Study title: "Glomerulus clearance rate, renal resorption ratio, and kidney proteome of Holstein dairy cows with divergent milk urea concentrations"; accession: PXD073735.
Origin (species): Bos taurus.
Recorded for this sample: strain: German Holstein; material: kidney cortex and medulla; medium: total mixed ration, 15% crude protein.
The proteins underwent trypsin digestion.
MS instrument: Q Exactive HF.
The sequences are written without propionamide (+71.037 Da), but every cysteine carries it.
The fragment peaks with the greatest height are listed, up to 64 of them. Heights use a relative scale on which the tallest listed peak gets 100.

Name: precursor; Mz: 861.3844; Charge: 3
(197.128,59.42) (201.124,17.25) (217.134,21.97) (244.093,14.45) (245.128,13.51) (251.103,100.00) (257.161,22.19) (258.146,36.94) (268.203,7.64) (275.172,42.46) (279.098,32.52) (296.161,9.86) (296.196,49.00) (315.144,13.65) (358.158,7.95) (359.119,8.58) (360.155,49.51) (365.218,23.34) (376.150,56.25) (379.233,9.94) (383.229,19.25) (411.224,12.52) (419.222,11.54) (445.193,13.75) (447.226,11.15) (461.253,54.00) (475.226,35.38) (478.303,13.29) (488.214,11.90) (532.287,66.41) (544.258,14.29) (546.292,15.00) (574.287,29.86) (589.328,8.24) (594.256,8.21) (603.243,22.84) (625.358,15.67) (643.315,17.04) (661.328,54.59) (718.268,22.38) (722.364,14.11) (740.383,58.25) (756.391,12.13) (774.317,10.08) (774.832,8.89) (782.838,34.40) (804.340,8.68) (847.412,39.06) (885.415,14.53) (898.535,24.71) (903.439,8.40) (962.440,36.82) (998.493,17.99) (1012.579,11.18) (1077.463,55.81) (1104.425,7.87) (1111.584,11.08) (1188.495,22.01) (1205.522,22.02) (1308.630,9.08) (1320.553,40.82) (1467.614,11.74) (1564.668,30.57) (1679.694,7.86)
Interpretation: DYPVVSIEDPFDQDDWEAWQK [very strong]
Modifications: none; Elemental formula: C118H160N26O40; Calculated mass: 2581.1285 Da; Error: +1.1 ppm; Bond coverage: 14 of 20; Source protein: Alpha-enolase (ENO1, Q9XSJ4); Taxon: Bos taurus; Neutral mass: 2581.131 Da; Stretches of unproven order: D1-Y2, S6-E8, W16-E17, Q20-K21
Annotated peaks: y2 at 275.172, y3 at 461.253, y4 at 532.287, y6 at 847.412, y7 at 962.440, y8 at 1077.463, y9 at 1205.522, y10 at 1320.553, y11 at 1467.614, y12 at 1564.668, y12²⁺ at 782.838, y13 at 1679.694, b2 at 279.098, b3 at 376.150, b5 at 574.287, b8 at 903.439, y2-H2O at 257.161, y2-NH3 at 258.146, y9-NH3 at 1188.495, y9-H2O²⁺ at 594.256, y12-NH3²⁺ at 774.317, b6-H2O at 643.315, b7-H2O at 756.391, a2 at 251.103, a5 at 546.292, internal-PV at 197.128, internal-SI at 201.124, internal-PF-CO at 217.134, internal-DQ at 244.093, internal-PF at 245.128, internal-PVV at 296.196, internal-WQ at 315.144, internal-DQD at 359.119, internal-DPF at 360.155, internal-PVVS at 383.229, internal-SIED at 445.193, internal-PFDQ at 488.214, internal-PFDQD at 603.243, internal-PVVSIE at 625.358, internal-PFDQDD at 718.268